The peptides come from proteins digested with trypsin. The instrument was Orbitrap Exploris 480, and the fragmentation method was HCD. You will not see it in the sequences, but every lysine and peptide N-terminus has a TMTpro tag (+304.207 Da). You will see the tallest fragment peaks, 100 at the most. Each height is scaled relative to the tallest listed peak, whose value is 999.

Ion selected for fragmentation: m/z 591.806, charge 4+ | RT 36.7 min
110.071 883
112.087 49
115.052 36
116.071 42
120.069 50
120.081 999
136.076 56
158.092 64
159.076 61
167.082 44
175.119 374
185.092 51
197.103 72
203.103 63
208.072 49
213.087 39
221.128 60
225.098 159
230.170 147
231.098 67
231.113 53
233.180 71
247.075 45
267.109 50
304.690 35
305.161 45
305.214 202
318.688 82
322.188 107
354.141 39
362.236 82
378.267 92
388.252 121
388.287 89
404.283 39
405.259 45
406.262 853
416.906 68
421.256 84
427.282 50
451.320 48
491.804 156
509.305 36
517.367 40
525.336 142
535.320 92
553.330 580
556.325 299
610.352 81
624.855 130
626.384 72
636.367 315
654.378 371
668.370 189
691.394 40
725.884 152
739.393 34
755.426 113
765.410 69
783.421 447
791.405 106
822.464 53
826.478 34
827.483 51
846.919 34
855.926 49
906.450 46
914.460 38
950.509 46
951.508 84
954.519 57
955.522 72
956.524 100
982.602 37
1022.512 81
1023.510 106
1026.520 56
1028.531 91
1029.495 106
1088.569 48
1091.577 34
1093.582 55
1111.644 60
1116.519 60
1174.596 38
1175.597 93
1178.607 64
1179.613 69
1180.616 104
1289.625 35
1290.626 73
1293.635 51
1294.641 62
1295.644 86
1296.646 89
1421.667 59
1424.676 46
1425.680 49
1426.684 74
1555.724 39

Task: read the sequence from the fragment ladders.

Neutral mass 2363.195 Da (precursor m/z 591.806, 4+).

The y series is read from the C-terminus and starts from water plus a proton (19.018):
y1 175.119: +156.101 = R
y2 322.188: +147.069 = F
y3 421.256: +99.068 = V
y5 982.602: +561.346 = a gap that may be E + K(+304.21) (this step gives no order)
y6 1111.644: +129.042 = E
From the final y ion to the whole peptide (MH+): 1252.56 = an unread stretch

b ladder (N-terminus first), start = proton (1.007):
b1 406.262: +405.255 = T with the terminal +304.21
b2 553.330: +147.068 = F
b3 654.378: +101.048 = T
b4 783.421: +129.043 = E
b5 914.460: +131.039 = M
b6 1029.495: +115.035 = D
b7 1116.519: +87.024 = S

Between the cleavages of b 1116.519 and y 1111.644, by the precursor mass: 137.05 = H

Sequence with mass gaps: TFTEMDSHE<561.346>VFR.

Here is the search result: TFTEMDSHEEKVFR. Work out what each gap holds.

Gap 561.346 -> EK[TMTpro] (561.345)
Total: 2363.208 Da calculated, 2363.195 Da from the precursor.

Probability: 99%
Annotation: 110.07 -> immonium H, 112.09 -> immonium R-NH3, 120.08 -> immonium F, 158.09 -> y1-NH3, 175.12 -> y1, 197.10 -> internal SH-CO, 203.10 -> internal TE-CO, 213.09 -> internal TE-H2O, 225.10 -> internal SH, 231.10 -> internal TE, 247.08 -> internal MD, 267.11 -> internal HE, 305.16 -> y2-NH3, 305.21 -> whole tag, 322.19 -> y2, 354.14 -> internal SHE, 378.27 -> a1, 406.26 -> b1, 416.91 -> y7^3, 421.26 -> y3, 427.28 -> y4^2, 491.80 -> y5^2, 525.34 -> a2, 535.32 -> b2-H2O, 553.33 -> b2, 556.33 -> y6^2, 624.86 -> y7^2, 626.38 -> a3, 636.37 -> b3-H2O, 654.38 -> b3, 668.37 -> y8^2, 691.39 -> internal EEK, 725.88 -> y9^2, 755.43 -> a4, 765.41 -> b4-H2O, 783.42 -> b4, 791.41 -> y10^2, 846.92 -> y11-H2O^2, 855.93 -> y11^2, 906.45 -> y12^2, 914.46 -> b5, 982.60 -> y5, 1029.50 -> b6, 1111.64 -> y6, 1116.52 -> b7